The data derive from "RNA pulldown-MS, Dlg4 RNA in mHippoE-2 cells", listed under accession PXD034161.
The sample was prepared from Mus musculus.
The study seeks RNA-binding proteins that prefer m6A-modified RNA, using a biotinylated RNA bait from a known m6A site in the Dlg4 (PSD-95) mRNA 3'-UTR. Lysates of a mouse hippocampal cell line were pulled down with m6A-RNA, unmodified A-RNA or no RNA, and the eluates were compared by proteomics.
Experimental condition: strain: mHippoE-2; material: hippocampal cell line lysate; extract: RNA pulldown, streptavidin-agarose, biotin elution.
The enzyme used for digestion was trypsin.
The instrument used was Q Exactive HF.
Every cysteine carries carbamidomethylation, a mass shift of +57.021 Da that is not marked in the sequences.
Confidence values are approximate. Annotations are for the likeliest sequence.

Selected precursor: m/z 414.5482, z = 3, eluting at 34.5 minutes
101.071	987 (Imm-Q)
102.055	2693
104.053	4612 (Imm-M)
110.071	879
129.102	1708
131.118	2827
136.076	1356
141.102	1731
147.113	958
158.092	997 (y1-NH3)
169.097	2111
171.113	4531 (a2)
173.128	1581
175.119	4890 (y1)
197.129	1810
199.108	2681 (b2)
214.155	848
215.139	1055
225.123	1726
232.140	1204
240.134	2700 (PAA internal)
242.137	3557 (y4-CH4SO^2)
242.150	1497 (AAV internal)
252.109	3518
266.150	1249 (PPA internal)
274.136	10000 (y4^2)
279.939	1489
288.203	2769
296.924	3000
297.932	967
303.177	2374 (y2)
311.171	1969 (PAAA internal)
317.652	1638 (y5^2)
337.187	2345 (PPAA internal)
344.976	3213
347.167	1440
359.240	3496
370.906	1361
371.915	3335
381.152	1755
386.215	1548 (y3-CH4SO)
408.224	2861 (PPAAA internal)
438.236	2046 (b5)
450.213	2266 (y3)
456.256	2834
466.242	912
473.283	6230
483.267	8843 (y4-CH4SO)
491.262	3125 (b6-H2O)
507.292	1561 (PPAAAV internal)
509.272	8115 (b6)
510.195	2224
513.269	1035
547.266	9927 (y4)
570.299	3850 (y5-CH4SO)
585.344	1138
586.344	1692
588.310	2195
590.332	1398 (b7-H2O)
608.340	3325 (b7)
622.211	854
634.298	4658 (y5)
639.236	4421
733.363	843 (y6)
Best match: TPPAAAVSPM(ox)QR [near certain]
Mods: oxidation on M10
Molecular formula: C52H88N16O17S
Bond coverage: 8 of 11
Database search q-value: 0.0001
From protein: Cytospin-A (Specc1l, Q2KN98)
Location: 875-886
Precursor neutral mass: 1240.623 Da
Order not fixed by the main ion series: T1-P2, P3-A5
Another precursor seems to contribute: NHEEEMNALR, charge 3, m/z 414.86; its peaks: b2 252.11, y2 288.20, y3 359.24, b3 381.15, y4 473.28, b4 510.20, b5 639.24